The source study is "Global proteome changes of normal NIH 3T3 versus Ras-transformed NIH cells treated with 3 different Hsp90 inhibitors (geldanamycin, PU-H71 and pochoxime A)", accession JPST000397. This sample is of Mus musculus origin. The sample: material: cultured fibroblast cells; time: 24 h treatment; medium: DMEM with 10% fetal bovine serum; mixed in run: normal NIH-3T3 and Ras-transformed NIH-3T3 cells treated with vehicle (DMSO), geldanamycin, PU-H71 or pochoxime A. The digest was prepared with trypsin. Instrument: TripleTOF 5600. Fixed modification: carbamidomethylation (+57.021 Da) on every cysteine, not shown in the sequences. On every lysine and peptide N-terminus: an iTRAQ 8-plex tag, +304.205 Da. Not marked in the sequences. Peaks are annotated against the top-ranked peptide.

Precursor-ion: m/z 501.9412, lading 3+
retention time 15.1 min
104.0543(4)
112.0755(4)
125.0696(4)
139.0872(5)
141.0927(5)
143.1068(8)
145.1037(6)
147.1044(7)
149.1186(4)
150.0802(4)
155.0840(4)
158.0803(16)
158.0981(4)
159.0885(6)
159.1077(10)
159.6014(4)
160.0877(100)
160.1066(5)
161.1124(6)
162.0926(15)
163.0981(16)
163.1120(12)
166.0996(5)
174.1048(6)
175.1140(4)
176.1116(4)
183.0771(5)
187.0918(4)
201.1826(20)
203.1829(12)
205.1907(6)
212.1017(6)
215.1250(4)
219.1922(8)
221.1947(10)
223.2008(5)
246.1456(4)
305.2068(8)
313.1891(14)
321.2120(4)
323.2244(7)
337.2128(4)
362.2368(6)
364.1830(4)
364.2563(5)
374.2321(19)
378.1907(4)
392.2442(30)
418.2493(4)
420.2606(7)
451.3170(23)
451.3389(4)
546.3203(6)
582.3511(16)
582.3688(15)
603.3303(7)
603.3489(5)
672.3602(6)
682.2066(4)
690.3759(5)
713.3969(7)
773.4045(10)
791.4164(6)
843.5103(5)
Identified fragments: 451.3170 (y1 +K) | 582.3511 (y2 +M) | 713.3969 (y3 +M) | 392.2442 (b1 +S) | 546.3203 (b3 +PG) | 603.3489 (b4 +G) | 690.3759 (b5 +S) | 791.4164 (b6 +T) | 672.3602 (b5-H2O) | 773.4045 (b6-H2O) | 364.2563 (a1) | 212.1017 (int PGG) | 104.0543 (M immonium)
Peptide: SPGGSTMMK
Assignment confidence: 0.99
Matched intensity: 22%
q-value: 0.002
From protein: Paralemmin-1 (Palm, Q9Z0P4)
Protein's organism: Mus musculus